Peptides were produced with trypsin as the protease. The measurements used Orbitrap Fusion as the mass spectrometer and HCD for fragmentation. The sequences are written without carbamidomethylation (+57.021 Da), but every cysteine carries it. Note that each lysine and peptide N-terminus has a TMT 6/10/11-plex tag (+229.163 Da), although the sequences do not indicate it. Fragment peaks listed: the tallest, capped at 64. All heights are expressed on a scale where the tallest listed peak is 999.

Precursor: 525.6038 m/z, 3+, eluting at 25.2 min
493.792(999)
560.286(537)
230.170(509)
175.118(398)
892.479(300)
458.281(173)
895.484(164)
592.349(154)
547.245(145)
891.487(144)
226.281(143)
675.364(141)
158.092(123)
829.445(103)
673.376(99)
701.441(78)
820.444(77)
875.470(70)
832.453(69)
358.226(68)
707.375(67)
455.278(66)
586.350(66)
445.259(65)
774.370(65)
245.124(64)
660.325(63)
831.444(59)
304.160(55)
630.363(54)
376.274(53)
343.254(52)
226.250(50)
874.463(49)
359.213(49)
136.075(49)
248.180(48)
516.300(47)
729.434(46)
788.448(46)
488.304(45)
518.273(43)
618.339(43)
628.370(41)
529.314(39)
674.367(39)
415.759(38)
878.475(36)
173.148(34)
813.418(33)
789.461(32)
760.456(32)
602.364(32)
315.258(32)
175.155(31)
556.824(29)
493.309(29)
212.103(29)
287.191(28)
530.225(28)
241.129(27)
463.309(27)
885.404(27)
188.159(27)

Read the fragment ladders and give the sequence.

Precursor at m/z 525.6038 and 3+, hence neutral mass 1573.790 Da.

With water plus a proton (19.018) as the starting point, the y ladder from the C-terminus reads:
y1 175.118: +156.100 = R
y2 304.160: +129.042 = E
y4 547.245: +243.085 = a mass that would fit D + Q, or E + N, or G + W
y5 660.325: +113.080 = L/I
y6 774.370: +114.045 = N
Interval from the last y ion to the full peptide (MH+): 800.43 = a gap (residues unknown)

b series (read from the N-terminus; start 1.007, a proton):
b1 358.226: +357.219 = Q with the terminal +229.16
b2 445.259: +87.033 = S
b3 560.286: +115.027 = D
b4 673.376: +113.090 = L/I

b 673.376 plus y 774.370 differs from the neutral mass plus two protons by 128.06 = Q

Together the steps give QSDLQNL{243.085}ER, with each open stretch written as its mass. L stands for leucine or isoleucine, which have the same mass.

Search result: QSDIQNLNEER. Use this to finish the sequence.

Gap 243.085 -> NE (243.086)
Peptide mass: 1573.790 Da (calculated).

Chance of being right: 99%
Explained peaks: b3 = 560.29, whole tag = 230.17, y1 = 175.12, y4 = 547.25, y1-NH3 = 158.09, b4 = 673.38, b1 = 358.23, b2 = 445.26, y6 = 774.37, y5 = 660.33, y2 = 304.16, y7-NH3 = 885.40